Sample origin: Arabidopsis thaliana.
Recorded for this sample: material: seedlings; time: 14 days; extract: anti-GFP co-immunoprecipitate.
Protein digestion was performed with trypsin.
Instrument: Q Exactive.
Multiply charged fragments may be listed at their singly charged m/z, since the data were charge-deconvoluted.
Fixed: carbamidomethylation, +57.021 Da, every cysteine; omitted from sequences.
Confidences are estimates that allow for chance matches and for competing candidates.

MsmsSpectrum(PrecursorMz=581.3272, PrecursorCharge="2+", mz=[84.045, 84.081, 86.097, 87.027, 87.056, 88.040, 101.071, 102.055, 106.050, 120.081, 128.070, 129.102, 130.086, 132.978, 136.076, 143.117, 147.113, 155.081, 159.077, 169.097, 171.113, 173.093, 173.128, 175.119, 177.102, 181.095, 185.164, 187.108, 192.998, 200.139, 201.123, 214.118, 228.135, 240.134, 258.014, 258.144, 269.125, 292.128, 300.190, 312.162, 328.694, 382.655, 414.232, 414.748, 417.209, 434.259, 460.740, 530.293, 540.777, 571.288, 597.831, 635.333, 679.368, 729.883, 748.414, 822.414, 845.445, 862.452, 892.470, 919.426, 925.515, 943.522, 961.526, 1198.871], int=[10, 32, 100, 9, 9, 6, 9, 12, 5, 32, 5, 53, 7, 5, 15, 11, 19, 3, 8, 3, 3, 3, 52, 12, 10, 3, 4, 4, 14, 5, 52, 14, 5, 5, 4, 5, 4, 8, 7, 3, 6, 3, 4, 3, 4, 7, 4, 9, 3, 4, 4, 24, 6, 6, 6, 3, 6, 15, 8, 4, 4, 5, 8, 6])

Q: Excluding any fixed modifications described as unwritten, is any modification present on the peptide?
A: Nope.

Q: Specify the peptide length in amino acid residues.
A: 12 amino acid residues.

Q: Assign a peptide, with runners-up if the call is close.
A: SLVNLGGSKSIS (0.99)

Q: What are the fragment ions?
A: 86.097 is immonium L/I, 201.123 is b2, 173.128 is a2, 84.081 is immonium K-NH3, 635.333 is y7, 862.452 is y9, 214.118 is internal VN, 143.117 is internal LG-CO, 87.056 is immonium N, 961.526 is y10, 434.259 is y4, 300.190 is b3, 748.414 is y8, 88.040 is y1-H2O, 200.139 is internal NL-CO, 106.050 is y1, 228.135 is internal NL, 943.522 is b10, 414.232 is b4, 171.113 is internal LG